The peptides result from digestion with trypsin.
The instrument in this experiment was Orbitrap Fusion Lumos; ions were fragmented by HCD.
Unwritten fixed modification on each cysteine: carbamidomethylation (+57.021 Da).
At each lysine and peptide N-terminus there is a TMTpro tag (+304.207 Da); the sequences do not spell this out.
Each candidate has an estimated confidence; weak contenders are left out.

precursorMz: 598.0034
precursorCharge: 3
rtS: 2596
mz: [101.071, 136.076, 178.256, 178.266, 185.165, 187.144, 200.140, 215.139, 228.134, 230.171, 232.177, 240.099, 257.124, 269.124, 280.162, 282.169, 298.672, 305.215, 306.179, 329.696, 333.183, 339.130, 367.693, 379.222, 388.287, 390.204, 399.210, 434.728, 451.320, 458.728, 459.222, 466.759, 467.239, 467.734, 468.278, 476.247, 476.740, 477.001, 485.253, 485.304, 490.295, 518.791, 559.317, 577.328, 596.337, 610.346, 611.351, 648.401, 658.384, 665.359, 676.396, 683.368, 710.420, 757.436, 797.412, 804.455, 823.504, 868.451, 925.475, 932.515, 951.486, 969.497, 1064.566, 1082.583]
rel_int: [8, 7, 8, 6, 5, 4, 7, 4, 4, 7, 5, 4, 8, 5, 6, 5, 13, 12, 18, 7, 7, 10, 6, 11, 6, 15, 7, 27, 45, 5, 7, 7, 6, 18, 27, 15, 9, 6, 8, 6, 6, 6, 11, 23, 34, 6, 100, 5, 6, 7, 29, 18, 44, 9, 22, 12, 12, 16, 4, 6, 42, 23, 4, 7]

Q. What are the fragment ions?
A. y1 +K 451.320, y2 +C 611.351, y2++ 306.179, y3 +V 710.420, y4 +L 823.504, b1 +Y 468.278, b2 +Q 596.337, b3 +S 683.368, b4 +N 797.412, b5 +A 868.451, b6 +T 969.497, b7 +L 1082.583, b3-H2O 665.359, b6-H2O 951.486, b7-H2O 1064.566, internal TL-CO 187.144, internal TL 215.139, immonium Q 101.071, immonium Y 136.076, intact tag 305.215

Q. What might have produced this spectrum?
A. YQSNATLVCK
Conf.: high
Alternative assignments: n/a